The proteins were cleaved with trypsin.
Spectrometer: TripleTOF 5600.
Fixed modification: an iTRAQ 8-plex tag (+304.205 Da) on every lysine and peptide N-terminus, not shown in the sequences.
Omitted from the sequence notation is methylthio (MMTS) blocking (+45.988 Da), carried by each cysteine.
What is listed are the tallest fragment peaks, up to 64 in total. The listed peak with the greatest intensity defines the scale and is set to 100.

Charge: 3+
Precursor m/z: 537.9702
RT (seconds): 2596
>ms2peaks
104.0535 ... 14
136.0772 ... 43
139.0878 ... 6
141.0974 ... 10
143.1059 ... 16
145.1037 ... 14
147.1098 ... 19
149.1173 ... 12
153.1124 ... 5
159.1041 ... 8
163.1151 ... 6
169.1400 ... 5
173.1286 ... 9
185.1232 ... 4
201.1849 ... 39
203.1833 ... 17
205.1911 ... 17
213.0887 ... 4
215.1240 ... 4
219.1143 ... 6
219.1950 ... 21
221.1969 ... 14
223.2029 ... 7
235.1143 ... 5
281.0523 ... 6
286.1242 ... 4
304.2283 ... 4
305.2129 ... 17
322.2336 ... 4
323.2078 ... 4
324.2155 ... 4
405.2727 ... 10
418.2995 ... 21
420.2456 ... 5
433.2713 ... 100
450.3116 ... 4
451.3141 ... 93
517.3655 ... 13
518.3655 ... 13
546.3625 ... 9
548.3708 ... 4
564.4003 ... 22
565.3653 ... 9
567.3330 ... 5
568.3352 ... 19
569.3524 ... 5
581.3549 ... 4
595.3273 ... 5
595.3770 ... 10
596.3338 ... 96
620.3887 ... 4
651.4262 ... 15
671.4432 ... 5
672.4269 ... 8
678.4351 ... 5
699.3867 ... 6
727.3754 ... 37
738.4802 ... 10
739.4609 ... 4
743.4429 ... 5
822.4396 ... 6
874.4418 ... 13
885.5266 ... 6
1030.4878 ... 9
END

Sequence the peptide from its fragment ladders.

Neutral mass 1610.889 Da (precursor m/z 537.9702, 3+).

We read the y series from the C-terminus, starting from water plus a proton (19.018):
y1 451.3141: +432.2963 = K(+304.21)
y2 564.4003: +113.0862 = L/I
y3 651.4262: +87.0259 = S
y5 885.5266: +234.1004 = tentatively A + Y, or F + S, or H + P, order unknown
MH+ exceeds the last y ion by 726.37, corresponding to a gap of unknown composition

b series, N-terminal residue first, counted from a proton (1.007):
b1 433.2713: +432.2640 = Q with the terminal +304.21
b2 596.3338: +163.0625 = Y
b3 727.3754: +131.0416 = M
b4 874.4418: +147.0664 = F

Between the cleavages of b 874.4418 and y 651.4262, by the precursor mass: 87.04 = S

Spectrum assigned to QYMFSSLK (calc. 1610.895 Da). Caveat: nothing in these steps tells L from I.

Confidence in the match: 99%
Annotated peaks: imm M = 104.0535, imm Y = 136.0772, cleaved tag = 305.2129, a(1) = 405.2727, b(1) = 433.2713, y(1) = 451.3141, y(2) = 564.4003, a(2) = 568.3352, b(2) = 596.3338, y(3) = 651.4262, a(3) = 699.3867, b(3) = 727.3754, b(4) = 874.4418, y(5) = 885.5266, b(6)-H2O = 1030.4878